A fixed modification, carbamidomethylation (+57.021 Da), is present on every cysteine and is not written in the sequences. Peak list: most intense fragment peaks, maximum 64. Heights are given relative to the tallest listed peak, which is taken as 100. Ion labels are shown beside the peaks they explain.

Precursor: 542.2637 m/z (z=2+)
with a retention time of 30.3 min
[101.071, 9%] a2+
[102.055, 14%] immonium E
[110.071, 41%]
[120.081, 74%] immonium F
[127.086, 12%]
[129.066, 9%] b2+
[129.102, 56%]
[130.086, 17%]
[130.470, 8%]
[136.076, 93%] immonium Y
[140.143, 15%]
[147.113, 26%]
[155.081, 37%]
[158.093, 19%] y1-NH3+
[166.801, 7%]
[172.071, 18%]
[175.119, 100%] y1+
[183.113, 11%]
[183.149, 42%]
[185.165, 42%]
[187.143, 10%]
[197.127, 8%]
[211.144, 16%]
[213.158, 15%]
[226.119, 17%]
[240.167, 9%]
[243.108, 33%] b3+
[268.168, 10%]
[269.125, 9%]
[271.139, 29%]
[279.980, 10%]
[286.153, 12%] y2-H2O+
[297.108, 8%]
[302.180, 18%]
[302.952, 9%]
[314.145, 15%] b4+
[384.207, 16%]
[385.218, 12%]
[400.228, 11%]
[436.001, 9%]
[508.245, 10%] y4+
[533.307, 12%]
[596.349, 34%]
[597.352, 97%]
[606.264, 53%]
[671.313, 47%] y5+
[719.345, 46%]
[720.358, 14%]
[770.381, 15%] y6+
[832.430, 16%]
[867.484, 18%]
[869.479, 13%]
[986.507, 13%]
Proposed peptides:
* GANAVYFGER | confident, 99%
Modifications: none
Elemental formula: C48H70N14O15
Theoretical neutral mass: 1082.5145 Da
Bond coverage: 6 of 9
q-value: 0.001
Protein match: V-type proton ATPase subunit a (PHATRDRAFT_28794, B7G3I2)
Species: Phaeodactylum tricornutum
Order not shown by the fragments: G1-A2, F7-E9

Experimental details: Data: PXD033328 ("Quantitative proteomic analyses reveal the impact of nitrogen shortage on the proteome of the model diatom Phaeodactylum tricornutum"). The analysed material came from Phaeodactylum tricornutum. The study provides a reference proteome of the model diatom Phaeodactylum tricornutum under nitrogen shortage. Cells were grown for 7 days in triplicate flasks in nitrogen-rich (10N10P) or nitrate-free (00N10P) artificial seawater medium, and proteomes were compared by label-free quantitative proteomics. Sample conditions: strain: Pt1 CCMP2561; material: cells; time: 7 days. Proteolysis: trypsin. Spectra were acquired by HCD fragmentation; the instrument was Q Exactive HF.